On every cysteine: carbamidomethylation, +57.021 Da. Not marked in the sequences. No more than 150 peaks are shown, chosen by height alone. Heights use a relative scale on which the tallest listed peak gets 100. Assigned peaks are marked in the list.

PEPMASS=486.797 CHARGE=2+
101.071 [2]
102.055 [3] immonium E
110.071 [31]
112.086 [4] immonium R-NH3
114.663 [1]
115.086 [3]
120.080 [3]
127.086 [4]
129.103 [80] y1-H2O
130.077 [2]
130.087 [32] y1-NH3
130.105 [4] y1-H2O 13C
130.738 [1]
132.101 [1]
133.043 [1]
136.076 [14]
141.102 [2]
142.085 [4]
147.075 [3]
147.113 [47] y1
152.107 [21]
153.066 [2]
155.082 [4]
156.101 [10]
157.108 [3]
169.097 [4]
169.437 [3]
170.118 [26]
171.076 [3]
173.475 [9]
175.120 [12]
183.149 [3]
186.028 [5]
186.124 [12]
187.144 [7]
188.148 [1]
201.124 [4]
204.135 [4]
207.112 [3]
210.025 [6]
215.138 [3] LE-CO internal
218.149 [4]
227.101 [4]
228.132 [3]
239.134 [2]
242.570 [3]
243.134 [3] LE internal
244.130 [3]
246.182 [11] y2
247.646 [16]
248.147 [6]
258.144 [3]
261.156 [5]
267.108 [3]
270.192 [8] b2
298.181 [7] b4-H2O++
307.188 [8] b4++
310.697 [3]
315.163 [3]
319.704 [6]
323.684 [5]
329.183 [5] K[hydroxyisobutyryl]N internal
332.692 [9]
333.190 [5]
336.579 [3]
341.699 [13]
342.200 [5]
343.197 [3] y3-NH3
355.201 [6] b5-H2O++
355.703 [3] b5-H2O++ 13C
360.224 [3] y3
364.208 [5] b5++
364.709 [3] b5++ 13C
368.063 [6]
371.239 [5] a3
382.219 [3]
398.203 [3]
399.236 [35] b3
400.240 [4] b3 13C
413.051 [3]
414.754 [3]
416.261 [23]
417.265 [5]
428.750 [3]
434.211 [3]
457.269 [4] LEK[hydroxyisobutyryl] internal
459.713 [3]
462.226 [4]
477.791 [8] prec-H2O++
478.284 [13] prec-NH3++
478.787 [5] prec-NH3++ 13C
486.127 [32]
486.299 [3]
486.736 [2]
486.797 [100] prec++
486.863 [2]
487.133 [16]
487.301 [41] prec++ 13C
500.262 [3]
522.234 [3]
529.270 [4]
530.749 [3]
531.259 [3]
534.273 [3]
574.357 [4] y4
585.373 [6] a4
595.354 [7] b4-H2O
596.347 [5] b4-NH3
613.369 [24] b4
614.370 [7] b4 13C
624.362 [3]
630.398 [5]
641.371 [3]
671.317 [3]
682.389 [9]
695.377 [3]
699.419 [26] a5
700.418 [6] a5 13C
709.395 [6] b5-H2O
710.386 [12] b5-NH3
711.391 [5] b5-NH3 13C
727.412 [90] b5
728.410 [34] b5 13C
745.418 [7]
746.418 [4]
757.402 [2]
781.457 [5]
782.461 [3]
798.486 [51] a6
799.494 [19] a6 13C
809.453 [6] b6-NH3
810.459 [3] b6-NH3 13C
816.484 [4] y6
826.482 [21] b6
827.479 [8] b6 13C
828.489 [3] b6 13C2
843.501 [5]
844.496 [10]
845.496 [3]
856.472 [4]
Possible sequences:
- RLEK[hydroxyisobutyryl]NVK, 90%
Modified residues: hydroxyisobutyrylation on K4 | Elemental formula: C42H77N13O13 | Calculated mass: 971.5764 Da | Backbone bonds with an ion: 6 of 6 | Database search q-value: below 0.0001 | Precursor neutral mass: 971.579 Da | Order not shown by the fragments: none

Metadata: The sample analysed here came from Mus musculus. Digestion enzyme: trypsin. MS2 spectra: HCD, acquired on Q Exactive Plus.